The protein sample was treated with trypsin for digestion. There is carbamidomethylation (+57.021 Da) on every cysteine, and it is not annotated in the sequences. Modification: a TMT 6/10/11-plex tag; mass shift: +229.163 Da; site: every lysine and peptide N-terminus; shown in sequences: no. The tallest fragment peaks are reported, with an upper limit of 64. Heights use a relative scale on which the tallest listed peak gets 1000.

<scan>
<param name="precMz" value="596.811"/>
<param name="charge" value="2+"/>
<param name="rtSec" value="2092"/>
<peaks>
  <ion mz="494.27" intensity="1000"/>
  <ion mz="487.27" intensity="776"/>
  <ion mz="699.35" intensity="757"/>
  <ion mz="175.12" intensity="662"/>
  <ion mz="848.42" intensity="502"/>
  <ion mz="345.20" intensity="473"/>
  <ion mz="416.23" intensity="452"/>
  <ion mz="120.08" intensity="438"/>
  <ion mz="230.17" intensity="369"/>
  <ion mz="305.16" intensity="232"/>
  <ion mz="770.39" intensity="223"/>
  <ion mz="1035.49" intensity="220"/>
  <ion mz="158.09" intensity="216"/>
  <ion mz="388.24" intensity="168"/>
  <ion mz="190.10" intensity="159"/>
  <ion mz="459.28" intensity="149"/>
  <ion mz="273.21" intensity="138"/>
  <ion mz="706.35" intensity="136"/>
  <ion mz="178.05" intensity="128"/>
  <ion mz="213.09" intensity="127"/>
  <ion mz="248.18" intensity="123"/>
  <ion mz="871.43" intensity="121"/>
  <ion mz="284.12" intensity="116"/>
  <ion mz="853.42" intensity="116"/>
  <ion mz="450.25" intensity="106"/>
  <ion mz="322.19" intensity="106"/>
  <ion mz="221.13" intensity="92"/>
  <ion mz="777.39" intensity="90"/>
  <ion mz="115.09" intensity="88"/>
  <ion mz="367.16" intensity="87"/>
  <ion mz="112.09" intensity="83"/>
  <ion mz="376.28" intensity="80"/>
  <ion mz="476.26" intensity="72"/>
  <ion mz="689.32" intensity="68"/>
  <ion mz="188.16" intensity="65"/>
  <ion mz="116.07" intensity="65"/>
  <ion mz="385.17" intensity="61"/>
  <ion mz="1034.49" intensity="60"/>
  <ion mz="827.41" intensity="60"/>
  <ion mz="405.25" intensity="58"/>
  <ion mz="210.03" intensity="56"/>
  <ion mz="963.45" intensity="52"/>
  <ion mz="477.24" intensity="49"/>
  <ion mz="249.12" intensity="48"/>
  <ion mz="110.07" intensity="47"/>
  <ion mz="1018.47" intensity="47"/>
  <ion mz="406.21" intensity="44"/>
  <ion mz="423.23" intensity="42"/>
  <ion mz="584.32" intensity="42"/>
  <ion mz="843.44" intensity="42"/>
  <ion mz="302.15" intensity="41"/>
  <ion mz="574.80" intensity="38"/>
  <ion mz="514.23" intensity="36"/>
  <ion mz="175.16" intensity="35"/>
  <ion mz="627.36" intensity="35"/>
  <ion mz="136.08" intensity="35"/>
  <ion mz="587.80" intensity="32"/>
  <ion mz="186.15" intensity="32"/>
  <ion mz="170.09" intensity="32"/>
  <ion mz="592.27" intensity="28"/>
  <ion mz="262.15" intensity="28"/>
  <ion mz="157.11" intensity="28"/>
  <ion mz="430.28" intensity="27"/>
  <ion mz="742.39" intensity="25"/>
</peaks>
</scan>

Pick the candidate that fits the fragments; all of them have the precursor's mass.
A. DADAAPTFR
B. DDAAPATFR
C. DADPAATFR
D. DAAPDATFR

Result: D, DAAPDATFR. Match counts for b and y ions: 9 for A, 9 for B, 11 for C and 14 for D.

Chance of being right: 0.99
Labelled peaks:
ion	m/z
immonium R-NH3	112.09
immonium F	120.08
y1-H2O	157.11
y1-NH3	158.09
y1	175.12
internal-PD	213.09
internal-TF-CO	221.13
cleaved tag	230.17
internal-TF	249.12
internal-APD	284.12
y2-NH3	305.16
y2	322.19
b1	345.20
internal-PDAT	385.17
a2	388.24
y3-NH3	406.21
b2	416.23
y3	423.23
a3	459.28
y4-H2O	476.26
y4-NH3	477.24
b3	487.27
y4	494.27
b4	584.32
precursor-H2O^2	587.80
y5-NH3	592.27
y6-NH3	689.32
b5	699.35
y6	706.35
a6	742.39
b6	770.39
y7	777.39
a7	843.44
y8	848.42
b7-H2O	853.42
b7	871.43